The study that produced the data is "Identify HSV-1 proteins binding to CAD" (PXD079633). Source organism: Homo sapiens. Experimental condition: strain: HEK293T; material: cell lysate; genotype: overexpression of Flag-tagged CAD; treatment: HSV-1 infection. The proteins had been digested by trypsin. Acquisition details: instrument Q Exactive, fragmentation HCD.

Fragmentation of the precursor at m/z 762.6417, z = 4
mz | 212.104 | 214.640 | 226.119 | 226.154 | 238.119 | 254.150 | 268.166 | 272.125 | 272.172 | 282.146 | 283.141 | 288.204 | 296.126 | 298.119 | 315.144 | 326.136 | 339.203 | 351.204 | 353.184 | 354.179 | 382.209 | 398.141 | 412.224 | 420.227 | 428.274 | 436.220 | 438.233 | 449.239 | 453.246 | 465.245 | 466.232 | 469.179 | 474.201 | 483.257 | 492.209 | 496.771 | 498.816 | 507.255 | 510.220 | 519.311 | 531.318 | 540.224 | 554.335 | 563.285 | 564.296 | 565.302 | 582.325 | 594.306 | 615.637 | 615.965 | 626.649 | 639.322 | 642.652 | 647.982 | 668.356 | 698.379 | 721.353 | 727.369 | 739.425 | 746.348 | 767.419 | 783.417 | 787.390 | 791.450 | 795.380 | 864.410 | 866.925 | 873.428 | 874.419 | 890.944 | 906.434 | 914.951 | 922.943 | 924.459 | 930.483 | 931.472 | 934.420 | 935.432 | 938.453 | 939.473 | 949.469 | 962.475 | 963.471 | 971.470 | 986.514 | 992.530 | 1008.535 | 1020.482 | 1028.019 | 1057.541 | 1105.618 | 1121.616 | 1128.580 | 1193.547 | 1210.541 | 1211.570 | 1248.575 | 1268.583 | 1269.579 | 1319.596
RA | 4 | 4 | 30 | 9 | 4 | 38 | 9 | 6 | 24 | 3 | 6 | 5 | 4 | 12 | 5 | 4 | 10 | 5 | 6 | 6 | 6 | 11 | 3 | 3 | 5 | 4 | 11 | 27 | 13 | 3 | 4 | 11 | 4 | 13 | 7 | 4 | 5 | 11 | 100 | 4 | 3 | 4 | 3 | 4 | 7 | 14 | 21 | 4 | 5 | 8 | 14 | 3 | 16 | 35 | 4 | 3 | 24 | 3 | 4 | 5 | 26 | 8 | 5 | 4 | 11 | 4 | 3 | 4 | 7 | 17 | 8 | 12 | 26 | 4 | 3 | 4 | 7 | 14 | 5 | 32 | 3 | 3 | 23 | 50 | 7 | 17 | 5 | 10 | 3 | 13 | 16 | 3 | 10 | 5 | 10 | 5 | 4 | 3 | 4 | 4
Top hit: KWPQGAVPQLPPSAPATSEM[Oxidation]TTTPERPR at M+1 (very likely, 90%)
Mods: oxidation on M20
Monoisotopic mass: 3045.5342 Da
Intensity explained: 34%
Bonds covered: 9 of 27
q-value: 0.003
Fragment assignments:
- y18++, 971.470
- y18+++, 647.982
- y18-CH4SO++, 939.473
- y17++, 922.943
- b7, 767.419
- y2, 272.172
- b9, 992.530
- y17-CH4SO++, 890.944
- b10, 1105.618
- internal PQGAV, 453.246
- y14++, 795.380
- internal PQL, 339.203
- internal AVP, 268.166
- y16++, 874.419
- internal PPSA, 353.184
- internal PQG, 283.141
- internal PQGA, 354.179
- y3, 428.274
- y17+++, 615.637
- b6, 668.356
- y3++, 214.640
- a7, 739.425
- b9++, 496.771
- internal PPS, 282.146
- y19++, 1028.019
- y18-H2O++, 962.475
- y7-NH3++, 420.227